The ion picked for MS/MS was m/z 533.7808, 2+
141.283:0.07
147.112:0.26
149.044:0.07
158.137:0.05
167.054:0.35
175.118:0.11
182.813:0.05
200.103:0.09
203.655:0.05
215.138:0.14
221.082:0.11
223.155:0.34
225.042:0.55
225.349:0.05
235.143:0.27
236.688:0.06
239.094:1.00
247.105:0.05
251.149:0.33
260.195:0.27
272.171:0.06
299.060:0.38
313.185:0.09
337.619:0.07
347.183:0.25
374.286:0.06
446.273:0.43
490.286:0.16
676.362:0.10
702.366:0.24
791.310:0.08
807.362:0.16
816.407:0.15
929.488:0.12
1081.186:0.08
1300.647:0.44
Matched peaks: 147.112 y1 | 260.195 y2 | 490.286 y4 | 702.366 y6 | 816.407 y7 | 929.488 y8 | 251.149 b2 | 807.362 b7 | 347.183 b3-H2O | 223.155 a2
Possible peptides:
#1 HLNPDTELK - 99%
Modifications: none; Elemental formula: C46H75N13O16; Theoretical neutral mass: 1065.5455 Da; Precursor error: +1.5 ppm; Explained intensity: 32%; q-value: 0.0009; Order not shown by the fragments: P4-D5, T6-E7

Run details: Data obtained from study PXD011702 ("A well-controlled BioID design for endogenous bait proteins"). Origin (species): Homo sapiens. HCT116 cells, doxorubicin 1 µM and biotin 50 µM for 24 h, RIPA lysis, streptavidin bead enrichment of biotinylated proteins, on-bead trypsin digestion, label-free LC-MS/MS on Q Exactive (HCD). Recorded for this sample: strain: HCT116; material: cells; treatment: doxorubicin and biotin; dose: doxorubicin 1 µM; biotin 50 µM; time: 24 h; medium: McCoy's 5A with dialyzed FBS; extract: streptavidin enrichment of biotinylated proteins. Digested with trypsin. Spectra from Q Exactive. Processing: isotope clusters collapsed and converted to charge 1; other peaks left as measured.